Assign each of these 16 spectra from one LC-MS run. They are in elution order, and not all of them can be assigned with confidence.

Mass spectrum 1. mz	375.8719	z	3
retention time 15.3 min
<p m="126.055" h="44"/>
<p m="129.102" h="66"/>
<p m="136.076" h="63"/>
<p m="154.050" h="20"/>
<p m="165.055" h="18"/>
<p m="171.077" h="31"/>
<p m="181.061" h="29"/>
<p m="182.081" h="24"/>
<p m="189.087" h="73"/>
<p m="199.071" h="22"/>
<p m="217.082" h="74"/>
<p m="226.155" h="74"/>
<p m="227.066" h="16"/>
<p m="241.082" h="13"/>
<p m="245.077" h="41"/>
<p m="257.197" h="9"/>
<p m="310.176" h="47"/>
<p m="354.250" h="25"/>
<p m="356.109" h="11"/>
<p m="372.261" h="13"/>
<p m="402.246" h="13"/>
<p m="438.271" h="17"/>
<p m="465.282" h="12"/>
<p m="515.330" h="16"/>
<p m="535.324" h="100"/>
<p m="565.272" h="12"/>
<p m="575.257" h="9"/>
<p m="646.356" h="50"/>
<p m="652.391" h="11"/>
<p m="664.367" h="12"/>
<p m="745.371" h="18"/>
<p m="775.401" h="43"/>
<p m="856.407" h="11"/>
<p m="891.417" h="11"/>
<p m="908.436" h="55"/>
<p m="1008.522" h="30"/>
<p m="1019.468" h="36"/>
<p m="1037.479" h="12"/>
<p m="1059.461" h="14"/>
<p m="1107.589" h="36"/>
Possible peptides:
1) ETDKHLQRV (confidence 90%)
Modified residues: none
Chemical formula: C47H80N16O16
Theoretical neutral mass: 1124.5938 Da
Mass error: +0.0 ppm
Residues the ladder does not order: E1-K4, Q7-R8
Fragment assignments:
y3	402.246
y4	515.330
y5	652.391
b8	1008.522
Likely co-fragmented peptide: SEDEEPKKY, charge 3, m/z 375.51; its peaks: y1 182.081, b2 217.082, y2 310.176, y3 438.271, y4 535.324, y5 664.367, y7 908.436, y8 1037.479

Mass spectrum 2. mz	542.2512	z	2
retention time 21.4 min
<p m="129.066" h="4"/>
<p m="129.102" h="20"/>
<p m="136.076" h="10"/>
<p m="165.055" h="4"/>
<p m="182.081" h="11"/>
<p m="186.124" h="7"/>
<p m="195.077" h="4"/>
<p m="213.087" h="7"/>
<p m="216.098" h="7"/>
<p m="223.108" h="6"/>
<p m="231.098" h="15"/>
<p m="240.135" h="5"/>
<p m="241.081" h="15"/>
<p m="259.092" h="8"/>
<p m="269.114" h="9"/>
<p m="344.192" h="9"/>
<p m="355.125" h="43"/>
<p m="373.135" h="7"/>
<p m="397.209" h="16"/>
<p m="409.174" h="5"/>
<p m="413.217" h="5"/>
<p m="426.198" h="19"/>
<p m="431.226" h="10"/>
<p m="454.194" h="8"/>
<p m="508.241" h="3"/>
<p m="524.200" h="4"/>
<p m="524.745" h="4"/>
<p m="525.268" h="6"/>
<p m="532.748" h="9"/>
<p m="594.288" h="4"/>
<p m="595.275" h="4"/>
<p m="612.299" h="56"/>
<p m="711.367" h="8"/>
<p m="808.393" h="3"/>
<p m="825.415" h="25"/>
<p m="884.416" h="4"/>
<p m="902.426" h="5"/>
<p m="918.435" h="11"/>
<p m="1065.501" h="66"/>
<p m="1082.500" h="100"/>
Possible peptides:
1) EENVSQKSY (confidence 99%)
Modified residues: none
Chemical formula: C45H70N12O19
Theoretical neutral mass: 1082.4880 Da
Mass error: -0.2 ppm
Residues the ladder does not order: none
Fragment assignments:
imm Y	136.076
y1	182.081
internal SQ	216.098
a2	231.098
b2-H2O	241.081
b2	259.092
y2	269.114
internal SQK	344.192
b3-H2O	355.125
b3	373.135
y3	397.209
internal SQKS	431.226
b4-H2O	454.194
y4-NH3	508.241
y4	525.268
y5-H2O	594.288
y5-NH3	595.275
y5	612.299
y6	711.367
y7-NH3	808.393
y7	825.415
b8-H2O	884.416
b8	902.426

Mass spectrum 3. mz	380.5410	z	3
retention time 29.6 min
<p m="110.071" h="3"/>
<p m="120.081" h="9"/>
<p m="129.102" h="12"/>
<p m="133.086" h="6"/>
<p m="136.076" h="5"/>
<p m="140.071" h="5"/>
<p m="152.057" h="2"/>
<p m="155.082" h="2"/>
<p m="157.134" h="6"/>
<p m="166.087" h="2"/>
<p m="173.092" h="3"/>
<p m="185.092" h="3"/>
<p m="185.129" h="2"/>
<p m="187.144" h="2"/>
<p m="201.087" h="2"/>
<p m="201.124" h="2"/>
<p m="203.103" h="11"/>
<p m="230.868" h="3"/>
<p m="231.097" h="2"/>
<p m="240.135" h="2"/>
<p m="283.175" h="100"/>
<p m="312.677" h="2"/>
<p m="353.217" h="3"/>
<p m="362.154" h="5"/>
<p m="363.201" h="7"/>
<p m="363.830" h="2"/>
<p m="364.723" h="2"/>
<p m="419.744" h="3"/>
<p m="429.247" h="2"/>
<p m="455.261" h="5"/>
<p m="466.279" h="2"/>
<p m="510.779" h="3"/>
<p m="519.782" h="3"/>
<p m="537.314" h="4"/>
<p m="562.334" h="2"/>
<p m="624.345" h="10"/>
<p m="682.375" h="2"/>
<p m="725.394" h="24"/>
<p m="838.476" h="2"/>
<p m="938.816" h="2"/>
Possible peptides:
1) TEALTSAKRY (confidence 99%)
Modified residues: none
Chemical formula: C49H82N14O17
Theoretical neutral mass: 1138.5982 Da
Mass error: +2.6 ppm
Residues the ladder does not order: K8-Y10
Fragment assignments:
imm Y	136.076
a2	203.103
b2	231.097
y5²⁺	312.677
y6²⁺	363.201
y7²⁺	419.744
y8²⁺	455.261
y3	466.279
y9-H2O²⁺	510.779
y9²⁺	519.782
y4	537.314
y5	624.345
y6	725.394
y7	838.476

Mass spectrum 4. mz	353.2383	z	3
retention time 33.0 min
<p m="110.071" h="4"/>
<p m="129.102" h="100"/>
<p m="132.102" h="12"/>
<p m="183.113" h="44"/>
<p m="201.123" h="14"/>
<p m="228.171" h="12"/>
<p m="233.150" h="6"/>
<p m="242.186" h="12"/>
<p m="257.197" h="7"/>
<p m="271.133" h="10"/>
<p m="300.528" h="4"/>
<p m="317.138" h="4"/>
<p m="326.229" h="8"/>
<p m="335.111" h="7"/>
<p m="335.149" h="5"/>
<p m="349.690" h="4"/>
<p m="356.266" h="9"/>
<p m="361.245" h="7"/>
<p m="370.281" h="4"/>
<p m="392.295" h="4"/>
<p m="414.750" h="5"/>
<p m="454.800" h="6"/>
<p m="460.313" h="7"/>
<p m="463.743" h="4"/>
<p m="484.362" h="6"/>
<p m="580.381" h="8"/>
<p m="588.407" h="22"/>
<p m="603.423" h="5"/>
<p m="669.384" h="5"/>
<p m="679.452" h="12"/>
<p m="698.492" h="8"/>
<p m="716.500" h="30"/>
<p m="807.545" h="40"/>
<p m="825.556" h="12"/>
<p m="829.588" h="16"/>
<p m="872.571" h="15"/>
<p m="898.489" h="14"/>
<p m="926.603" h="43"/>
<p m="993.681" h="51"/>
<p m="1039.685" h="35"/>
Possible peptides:
1) EVLKKVKTL (confidence 99%)
Modified residues: none
Chemical formula: C49H92N12O13
Theoretical neutral mass: 1056.6907 Da
Mass error: +2.3 ppm
Residues the ladder does not order: E1-V2
Fragment assignments:
y1	132.102
a2	201.123
y2	233.150
internal KKV	356.266
y3	361.245
internal LKK	370.281
b8-H2O²⁺	454.800
y4	460.313
internal KKVK	484.362
b5-H2O	580.381
y5	588.407
b6-H2O	679.452
y6-H2O	698.492
y6	716.500
b7-H2O	807.545
b7	825.556
y7	829.588
b8	926.603

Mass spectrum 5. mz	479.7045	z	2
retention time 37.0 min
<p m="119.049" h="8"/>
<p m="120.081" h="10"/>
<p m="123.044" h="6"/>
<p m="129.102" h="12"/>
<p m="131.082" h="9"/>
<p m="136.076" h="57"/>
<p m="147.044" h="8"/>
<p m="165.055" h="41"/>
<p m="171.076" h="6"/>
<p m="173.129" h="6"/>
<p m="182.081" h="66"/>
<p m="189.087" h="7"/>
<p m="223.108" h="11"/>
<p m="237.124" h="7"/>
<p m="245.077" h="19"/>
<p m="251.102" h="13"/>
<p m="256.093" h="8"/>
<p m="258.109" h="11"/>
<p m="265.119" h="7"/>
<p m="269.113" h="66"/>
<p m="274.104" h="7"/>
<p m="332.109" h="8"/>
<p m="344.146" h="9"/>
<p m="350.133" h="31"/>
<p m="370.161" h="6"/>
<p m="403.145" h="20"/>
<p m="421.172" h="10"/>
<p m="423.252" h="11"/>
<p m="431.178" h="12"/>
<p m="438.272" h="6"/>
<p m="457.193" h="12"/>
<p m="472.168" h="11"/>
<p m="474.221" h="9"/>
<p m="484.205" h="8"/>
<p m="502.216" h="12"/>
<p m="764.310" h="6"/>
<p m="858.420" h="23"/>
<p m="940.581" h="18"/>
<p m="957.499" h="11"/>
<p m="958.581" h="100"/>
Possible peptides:
1) ASDEVSTSY (confidence 99%)
Modified residues: none
Chemical formula: C39H59N9O19
Theoretical neutral mass: 957.3927 Da
Mass error: +1.8 ppm
Residues the ladder does not order: A1-D3
Fragment assignments:
a2	131.082
imm Y	136.076
internal ST-H2O	171.076
y1	182.081
internal ST	189.087
internal DE	245.077
y2-H2O	251.102
b3-H2O	256.093
y2	269.113
b3	274.104
internal SDE	332.109
internal DEV	344.146
y3	370.161
b4	403.145
internal SDEV	431.178
y4	457.193
a5	474.221
b5-H2O	484.205
b5	502.216

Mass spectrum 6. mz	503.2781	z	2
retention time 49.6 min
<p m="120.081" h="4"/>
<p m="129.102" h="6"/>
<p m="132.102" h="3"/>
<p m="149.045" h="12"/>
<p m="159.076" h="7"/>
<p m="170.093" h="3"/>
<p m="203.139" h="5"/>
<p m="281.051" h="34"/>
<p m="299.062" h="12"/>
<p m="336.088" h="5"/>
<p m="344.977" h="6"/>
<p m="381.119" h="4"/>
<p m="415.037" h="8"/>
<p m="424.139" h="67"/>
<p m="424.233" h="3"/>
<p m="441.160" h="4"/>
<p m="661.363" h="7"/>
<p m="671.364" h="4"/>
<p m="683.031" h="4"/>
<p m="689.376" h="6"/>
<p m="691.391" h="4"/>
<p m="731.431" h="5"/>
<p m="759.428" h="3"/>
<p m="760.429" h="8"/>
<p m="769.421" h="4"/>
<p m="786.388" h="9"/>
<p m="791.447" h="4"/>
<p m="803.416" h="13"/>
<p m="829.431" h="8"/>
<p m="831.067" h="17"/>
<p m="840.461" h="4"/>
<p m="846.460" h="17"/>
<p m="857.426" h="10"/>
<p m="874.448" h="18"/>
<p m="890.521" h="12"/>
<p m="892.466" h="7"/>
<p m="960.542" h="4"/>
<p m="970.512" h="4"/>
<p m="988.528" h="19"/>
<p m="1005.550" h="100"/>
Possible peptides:
1) DAKRAFNAL (confidence 99%)
Modified residues: none
Chemical formula: C44H72N14O13
Theoretical neutral mass: 1004.5403 Da
Mass error: +1.3 ppm
Residues the ladder does not order: A2-K3, R4-F6
Fragment assignments:
imm F	120.081
y1	132.102
a2	159.076
y2	203.139
b6-H2O	671.364
b6	689.376
y6	691.391
b7-NH3	786.388
b7	803.416
a8	846.460
b8-NH3	857.426
b8	874.448
y8	890.521
precursor	1005.550

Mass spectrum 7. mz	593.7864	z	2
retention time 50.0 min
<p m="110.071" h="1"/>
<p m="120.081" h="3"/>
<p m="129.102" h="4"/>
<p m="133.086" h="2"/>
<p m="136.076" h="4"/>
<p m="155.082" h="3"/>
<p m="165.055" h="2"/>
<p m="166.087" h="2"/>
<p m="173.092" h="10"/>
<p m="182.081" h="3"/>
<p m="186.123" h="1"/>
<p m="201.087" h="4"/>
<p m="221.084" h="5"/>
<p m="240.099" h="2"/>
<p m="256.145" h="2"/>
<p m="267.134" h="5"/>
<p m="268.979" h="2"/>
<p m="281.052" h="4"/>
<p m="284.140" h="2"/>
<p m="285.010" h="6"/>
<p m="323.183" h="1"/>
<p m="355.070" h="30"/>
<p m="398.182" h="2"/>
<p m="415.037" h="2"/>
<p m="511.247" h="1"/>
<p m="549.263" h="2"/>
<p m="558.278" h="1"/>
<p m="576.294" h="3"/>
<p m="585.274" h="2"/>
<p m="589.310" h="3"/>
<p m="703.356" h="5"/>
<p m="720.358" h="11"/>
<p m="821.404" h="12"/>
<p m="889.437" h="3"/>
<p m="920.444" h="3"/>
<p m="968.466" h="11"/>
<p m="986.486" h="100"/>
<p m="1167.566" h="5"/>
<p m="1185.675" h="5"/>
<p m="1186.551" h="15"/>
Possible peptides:
1) AEPWNHGKTF (confidence 99%)
Modified residues: none
Chemical formula: C55H75N15O15
Theoretical neutral mass: 1185.5567 Da
Mass error: +1.3 ppm
Residues the ladder does not order: A1-E2, H6-K8
Fragment assignments:
imm H	110.071
imm F	120.081
y1	166.087
a2	173.092
internal GK	186.123
b2	201.087
internal PW-CO	256.145
y2	267.134
internal PW	284.140
internal HGK	323.183
internal PWN	398.182
b9²⁺	511.247
y9-H2O²⁺	549.263
precursor-NH3²⁺	585.274
y5	589.310
y6	703.356
internal PWNHGK	720.358
y7	889.437
b8	920.444
y8	986.486

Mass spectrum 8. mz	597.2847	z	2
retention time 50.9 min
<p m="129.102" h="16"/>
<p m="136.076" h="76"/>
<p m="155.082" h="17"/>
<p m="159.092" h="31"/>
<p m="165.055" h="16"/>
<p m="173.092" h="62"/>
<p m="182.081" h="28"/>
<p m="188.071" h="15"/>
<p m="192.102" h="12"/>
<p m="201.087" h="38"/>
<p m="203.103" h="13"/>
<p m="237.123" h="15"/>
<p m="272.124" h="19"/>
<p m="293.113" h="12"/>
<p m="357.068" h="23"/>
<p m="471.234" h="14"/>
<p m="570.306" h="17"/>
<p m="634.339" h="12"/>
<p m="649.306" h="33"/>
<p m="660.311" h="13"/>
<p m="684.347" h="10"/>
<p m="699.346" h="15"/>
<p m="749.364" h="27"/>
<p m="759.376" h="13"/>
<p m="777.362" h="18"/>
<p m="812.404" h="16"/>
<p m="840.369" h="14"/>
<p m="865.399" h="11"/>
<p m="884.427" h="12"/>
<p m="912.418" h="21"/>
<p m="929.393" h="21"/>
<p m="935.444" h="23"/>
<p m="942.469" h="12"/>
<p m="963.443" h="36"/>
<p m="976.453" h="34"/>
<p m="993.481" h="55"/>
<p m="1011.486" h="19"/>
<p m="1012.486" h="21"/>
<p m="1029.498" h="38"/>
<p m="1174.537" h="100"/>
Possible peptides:
1) AEAYVHVNQY (confidence 99%)
Modified residues: none
Chemical formula: C54H76N14O17
Theoretical neutral mass: 1192.5513 Da
Mass error: +3.0 ppm
Residues the ladder does not order: A1-E2, H6-N8
Fragment assignments:
imm Y	136.076
a2	173.092
y1	182.081
b2	201.087
b3	272.124
y2-NH3	293.113
internal AYVH	471.234
y5	660.311
y6	759.376
b8	884.427
y8-NH3	976.453
y8	993.481
b9	1012.486

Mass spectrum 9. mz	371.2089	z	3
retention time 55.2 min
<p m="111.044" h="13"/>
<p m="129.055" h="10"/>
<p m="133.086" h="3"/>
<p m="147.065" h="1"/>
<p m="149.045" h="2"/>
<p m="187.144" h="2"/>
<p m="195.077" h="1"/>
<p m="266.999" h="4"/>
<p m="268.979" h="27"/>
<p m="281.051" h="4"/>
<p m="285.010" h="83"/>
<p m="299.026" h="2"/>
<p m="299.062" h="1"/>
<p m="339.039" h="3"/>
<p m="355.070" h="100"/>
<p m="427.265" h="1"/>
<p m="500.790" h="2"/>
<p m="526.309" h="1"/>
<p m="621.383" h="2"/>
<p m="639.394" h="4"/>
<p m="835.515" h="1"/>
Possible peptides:
1) EETILRHTL (confidence 90%)
Modified residues: none
Chemical formula: C48H82N14O16
Theoretical neutral mass: 1110.6033 Da
Mass error: +1.4 ppm
Residues the ladder does not order: T3-I4, R6-L9
Fragment assignments:
y7²⁺	427.265
y4	526.309
y5-H2O	621.383
y5	639.394
y7-H2O	835.515

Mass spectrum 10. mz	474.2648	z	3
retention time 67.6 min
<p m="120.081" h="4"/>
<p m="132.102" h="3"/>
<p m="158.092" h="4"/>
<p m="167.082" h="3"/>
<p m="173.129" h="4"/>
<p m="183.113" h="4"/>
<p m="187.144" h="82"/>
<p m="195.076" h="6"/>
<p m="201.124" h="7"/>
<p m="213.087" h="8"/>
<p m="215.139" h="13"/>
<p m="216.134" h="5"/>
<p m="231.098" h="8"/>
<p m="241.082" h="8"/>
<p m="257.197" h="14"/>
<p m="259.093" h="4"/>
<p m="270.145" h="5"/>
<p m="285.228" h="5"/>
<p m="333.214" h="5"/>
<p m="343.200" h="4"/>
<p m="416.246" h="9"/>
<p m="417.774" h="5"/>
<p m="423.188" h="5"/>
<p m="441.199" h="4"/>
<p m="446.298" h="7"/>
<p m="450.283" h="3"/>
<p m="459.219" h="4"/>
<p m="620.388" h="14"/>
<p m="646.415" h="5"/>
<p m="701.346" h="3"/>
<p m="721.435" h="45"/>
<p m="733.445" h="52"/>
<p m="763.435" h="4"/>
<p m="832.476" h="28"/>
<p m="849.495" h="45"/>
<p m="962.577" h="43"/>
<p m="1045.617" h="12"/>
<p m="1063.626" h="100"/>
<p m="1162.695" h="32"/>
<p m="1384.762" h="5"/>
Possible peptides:
1) EEVTLQTGIKRF (confidence 99%)
Modified residues: none
Chemical formula: C63H105N17O20
Theoretical neutral mass: 1419.7722 Da
Mass error: +0.3 ppm
Residues the ladder does not order: G8-I9, K10-F12
Fragment assignments:
imm F	120.081
internal VT-CO	173.129
internal VT-H2O	183.113
internal TL-CO	187.144
internal VT	201.124
internal TL	215.139
a2	231.098
b2-H2O	241.082
b2	259.093
internal TLQ	343.200
y7-H2O²⁺	416.246
b4-H2O	441.199
y3	450.283
y5	620.388
y6	721.435
y7-NH3	832.476
y7	849.495
y8	962.577
y9-H2O	1045.617
y9	1063.626
y10	1162.695

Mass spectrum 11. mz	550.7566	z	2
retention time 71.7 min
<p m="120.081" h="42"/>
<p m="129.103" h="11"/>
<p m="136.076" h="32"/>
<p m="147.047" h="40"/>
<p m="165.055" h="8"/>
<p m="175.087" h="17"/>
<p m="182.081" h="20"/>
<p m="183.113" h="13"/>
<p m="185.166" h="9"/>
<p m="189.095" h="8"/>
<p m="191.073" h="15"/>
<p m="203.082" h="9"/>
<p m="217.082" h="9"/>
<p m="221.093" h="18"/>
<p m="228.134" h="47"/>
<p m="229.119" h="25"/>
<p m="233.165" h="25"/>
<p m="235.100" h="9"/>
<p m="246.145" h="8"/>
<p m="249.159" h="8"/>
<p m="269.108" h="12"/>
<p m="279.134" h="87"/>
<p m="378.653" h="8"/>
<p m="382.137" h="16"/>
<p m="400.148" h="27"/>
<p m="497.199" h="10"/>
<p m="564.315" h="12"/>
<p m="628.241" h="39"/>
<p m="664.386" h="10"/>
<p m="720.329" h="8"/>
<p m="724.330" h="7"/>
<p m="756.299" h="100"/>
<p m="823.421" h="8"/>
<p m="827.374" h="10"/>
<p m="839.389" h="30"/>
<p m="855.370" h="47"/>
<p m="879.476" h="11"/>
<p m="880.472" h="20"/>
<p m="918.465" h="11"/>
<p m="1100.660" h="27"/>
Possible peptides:
1) HMMPMQVQV (confidence 99%)
Modified residues: none
Chemical formula: C46H77N13O12S3
Theoretical neutral mass: 1099.4977 Da
Mass error: +0.9 ppm
Residues the ladder does not order: H1-M2, Q8-V9
Fragment assignments:
y2-H2O	228.134
y2-NH3	229.119
y2	246.145
b2	269.108
b6²⁺	378.653
b3-H2O	382.137
b3	400.148
b4	497.199
b5	628.241
b6	756.299
a7	827.374
b7	855.370

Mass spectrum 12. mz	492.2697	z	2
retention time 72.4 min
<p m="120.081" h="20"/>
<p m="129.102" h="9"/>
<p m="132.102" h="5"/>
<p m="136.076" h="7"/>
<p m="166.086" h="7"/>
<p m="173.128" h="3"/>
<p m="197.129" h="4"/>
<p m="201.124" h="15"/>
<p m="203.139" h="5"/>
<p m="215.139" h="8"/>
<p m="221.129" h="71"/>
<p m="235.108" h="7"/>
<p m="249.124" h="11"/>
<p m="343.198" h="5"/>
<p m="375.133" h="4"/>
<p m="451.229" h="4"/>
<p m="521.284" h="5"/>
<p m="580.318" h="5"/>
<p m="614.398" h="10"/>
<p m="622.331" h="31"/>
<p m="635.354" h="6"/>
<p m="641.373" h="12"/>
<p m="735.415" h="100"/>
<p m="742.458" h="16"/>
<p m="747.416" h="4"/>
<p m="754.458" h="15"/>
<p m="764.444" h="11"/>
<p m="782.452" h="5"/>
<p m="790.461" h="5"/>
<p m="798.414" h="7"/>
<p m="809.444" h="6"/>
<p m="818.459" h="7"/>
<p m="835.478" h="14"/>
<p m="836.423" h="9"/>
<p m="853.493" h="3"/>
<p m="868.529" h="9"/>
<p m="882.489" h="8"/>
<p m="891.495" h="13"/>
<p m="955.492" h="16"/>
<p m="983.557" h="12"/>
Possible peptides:
1) TFLTRQAF (confidence 99%)
Modified residues: none
Chemical formula: C46H70N12O12
Theoretical neutral mass: 982.5236 Da
Mass error: +1.3 ppm
Residues the ladder does not order: R5-Q6
Fragment assignments:
imm F	120.081
y1	166.086
internal LT-H2O	197.129
internal LT	215.139
a2	221.129
b2	249.124
y4	521.284
y5	622.331
y6	735.415
b6	747.416
a7	790.461
b7	818.459
y7	882.489

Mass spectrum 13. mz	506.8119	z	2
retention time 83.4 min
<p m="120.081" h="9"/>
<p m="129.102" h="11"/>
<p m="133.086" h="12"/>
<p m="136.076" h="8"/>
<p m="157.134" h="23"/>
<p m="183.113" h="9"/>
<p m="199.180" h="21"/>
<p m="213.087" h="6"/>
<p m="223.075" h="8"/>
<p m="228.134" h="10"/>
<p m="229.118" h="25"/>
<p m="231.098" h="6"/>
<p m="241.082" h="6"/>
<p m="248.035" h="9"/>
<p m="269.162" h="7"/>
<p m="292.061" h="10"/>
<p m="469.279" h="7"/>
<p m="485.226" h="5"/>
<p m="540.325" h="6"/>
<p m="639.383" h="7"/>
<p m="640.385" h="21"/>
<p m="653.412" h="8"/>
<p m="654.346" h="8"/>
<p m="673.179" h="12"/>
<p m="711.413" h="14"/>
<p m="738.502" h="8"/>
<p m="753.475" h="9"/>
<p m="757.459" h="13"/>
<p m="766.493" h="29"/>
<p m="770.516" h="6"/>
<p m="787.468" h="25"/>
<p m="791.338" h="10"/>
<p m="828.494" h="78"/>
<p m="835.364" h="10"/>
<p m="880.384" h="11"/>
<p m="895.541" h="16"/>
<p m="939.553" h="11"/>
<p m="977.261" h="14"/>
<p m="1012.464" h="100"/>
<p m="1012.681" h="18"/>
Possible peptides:
1) ALAQRLLEV (confidence 99%)
Modified residues: none
Chemical formula: C45H81N13O13
Theoretical neutral mass: 1011.6077 Da
Mass error: +1.5 ppm
Residues the ladder does not order: A1-L2, Q4-R5
Fragment assignments:
a2	157.134
y2-H2O	229.118
b5	540.325
b6	653.412
a7	738.502
y6	757.459
b7	766.493
y7	828.494
b8	895.541

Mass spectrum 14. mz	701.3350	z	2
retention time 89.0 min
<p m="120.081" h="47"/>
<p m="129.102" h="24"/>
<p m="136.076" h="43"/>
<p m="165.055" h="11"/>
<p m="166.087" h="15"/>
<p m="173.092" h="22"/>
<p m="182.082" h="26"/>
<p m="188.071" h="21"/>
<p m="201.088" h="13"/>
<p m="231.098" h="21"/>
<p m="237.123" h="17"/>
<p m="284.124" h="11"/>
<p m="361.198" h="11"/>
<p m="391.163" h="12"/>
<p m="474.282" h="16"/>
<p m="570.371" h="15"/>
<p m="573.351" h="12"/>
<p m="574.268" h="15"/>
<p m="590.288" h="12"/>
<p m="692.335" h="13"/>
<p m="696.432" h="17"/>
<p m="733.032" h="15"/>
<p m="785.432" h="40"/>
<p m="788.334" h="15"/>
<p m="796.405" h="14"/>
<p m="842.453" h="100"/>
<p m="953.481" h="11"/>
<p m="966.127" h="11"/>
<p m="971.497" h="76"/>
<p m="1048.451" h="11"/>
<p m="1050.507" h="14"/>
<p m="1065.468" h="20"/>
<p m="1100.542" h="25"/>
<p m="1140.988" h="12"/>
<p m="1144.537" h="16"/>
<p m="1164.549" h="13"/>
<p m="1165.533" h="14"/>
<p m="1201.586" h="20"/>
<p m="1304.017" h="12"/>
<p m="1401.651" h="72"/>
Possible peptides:
1) AETEEGPDVLRW (confidence 99%)
Modified residues: none
Chemical formula: C61H92N16O22
Theoretical neutral mass: 1400.6572 Da
Mass error: -1.3 ppm
Residues the ladder does not order: A1-E2, P7-D8, R11-W12
Fragment assignments:
a2	173.092
b2	201.088
internal ET	231.098
b3-H2O	284.124
y2	361.198
y3	474.282
y4	573.351
b11-H2O²⁺	590.288
precursor-H2O²⁺	692.335
y6	785.432
y7	842.453
y8-H2O	953.481
y8	971.497
y9	1100.542
y10	1201.586

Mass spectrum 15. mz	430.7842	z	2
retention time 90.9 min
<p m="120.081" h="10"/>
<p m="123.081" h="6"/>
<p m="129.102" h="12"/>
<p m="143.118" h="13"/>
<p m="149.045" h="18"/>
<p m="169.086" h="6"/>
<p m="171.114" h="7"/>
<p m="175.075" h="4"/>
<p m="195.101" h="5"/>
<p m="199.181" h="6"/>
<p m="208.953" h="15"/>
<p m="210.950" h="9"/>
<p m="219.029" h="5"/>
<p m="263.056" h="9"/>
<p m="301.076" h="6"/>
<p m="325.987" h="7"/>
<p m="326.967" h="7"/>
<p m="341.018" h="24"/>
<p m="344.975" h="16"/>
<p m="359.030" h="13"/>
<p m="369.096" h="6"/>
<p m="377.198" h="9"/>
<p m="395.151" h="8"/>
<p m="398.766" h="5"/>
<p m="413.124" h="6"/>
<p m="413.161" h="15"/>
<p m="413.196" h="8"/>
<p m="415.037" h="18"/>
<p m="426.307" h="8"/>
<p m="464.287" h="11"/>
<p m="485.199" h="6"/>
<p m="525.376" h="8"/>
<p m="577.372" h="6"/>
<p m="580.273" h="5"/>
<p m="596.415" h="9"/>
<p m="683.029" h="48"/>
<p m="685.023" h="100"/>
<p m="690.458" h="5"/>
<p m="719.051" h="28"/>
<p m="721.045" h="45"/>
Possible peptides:
1) VALIKAVF (confidence 75%)
2) GLLLKLGF (confidence 15%)
Another sequence also explains some of the peaks.
Fragment assignments, assuming the first:
imm F	120.081
a2	143.118
b2	171.114
y4	464.287
b5	525.376
y5	577.372
b6	596.415
y6	690.458

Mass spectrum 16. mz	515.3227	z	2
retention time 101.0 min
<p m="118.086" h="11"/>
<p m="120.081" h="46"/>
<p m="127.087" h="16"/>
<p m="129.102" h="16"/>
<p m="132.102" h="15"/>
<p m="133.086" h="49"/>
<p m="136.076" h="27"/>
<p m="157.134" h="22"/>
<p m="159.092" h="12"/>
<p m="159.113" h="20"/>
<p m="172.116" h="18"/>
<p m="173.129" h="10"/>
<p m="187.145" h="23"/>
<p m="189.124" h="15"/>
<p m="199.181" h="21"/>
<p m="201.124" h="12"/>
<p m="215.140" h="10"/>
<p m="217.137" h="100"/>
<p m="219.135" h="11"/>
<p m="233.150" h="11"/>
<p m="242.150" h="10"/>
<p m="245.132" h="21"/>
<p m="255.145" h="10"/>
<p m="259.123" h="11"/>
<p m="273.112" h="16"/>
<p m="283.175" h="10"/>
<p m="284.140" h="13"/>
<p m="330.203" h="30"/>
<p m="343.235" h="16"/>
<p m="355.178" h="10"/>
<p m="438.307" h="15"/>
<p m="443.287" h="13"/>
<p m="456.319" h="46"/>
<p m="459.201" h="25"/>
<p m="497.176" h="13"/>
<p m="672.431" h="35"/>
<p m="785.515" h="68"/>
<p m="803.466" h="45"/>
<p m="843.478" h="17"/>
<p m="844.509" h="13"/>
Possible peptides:
1) MLLTKLPTI (confidence 99%)
Modified residues: none
Chemical formula: C48H88N10O12S
Theoretical neutral mass: 1028.6304 Da
Mass error: +0.4 ppm
Residues the ladder does not order: M1-L2, T4-K5
Fragment assignments:
y1	132.102
y2-H2O	215.140
a2	217.137
y2	233.150
b2	245.132
y3	330.203
internal LTK	343.235
y4	443.287
internal LLTK	456.319
y6	672.431
y7	785.515

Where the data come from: Source organism: Homo sapiens. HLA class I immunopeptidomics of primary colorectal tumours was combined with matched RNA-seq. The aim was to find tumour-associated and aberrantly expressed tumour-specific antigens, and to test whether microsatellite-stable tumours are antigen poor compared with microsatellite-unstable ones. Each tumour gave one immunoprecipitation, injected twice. Sample conditions: material: primary tumor tissue (colon); clinical group: colorectal signet ring cell carcinoma; extract: HLA class I peptides (W6/32 immunoprecipitation). The experiment did not involve protease digestion of the sample. Measured on Orbitrap Ascend.